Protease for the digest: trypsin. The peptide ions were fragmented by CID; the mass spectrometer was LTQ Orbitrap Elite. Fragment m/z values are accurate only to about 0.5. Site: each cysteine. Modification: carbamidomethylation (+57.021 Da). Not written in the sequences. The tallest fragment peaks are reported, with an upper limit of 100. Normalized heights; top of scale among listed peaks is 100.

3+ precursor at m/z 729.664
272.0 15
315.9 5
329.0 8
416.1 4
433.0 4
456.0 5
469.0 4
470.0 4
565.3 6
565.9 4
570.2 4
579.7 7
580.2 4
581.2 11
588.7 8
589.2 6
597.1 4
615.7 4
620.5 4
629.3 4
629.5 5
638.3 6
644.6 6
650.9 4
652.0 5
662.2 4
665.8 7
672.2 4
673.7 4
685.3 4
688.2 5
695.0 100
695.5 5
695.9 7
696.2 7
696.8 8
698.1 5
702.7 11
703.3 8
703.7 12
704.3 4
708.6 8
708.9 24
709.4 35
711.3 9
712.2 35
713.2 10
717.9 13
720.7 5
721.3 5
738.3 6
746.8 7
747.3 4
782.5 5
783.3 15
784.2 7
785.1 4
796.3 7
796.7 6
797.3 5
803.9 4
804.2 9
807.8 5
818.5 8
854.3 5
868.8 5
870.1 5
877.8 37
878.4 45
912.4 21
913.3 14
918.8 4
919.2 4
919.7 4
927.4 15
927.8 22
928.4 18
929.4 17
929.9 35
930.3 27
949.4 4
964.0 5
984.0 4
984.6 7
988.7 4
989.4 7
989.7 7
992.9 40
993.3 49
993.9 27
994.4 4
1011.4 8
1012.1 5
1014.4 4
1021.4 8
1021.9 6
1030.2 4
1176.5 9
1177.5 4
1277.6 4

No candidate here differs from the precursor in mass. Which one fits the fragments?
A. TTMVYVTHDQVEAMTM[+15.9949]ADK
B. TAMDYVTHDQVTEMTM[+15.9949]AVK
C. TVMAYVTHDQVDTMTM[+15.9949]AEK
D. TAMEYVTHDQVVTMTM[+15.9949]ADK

A: TTMVYVTHDQVEAMTM[+15.9949]ADK. How many b and y ions match? 23 for A, 7 for B, 7 for C and 20 for D.

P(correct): 95%
Other candidates: TTMVYVTHDQVEAM[+15.9949]TMADK (confidence 5%)
Fragment assignments (best match): 581.2 [y5], 712.2 [y6], 783.3 [y7], 912.4 [y8], 1011.4 [y9], 570.2 [y10 2+], 696.8 [y12 2+], 746.8 [y13 2+], 878.4 [y15 2+], 927.4 [y16 2+], 993.3 [y17 2+], 1176.5 [b10], 588.7 [b10 2+], 638.3 [b11 2+], 702.7 [b12 2+], 804.2 [b14 2+], 928.4 [b16 2+], 713.2 [y6 13C], 784.2 [y7 13C], 913.3 [y8 13C], 1177.5 [b10 13C]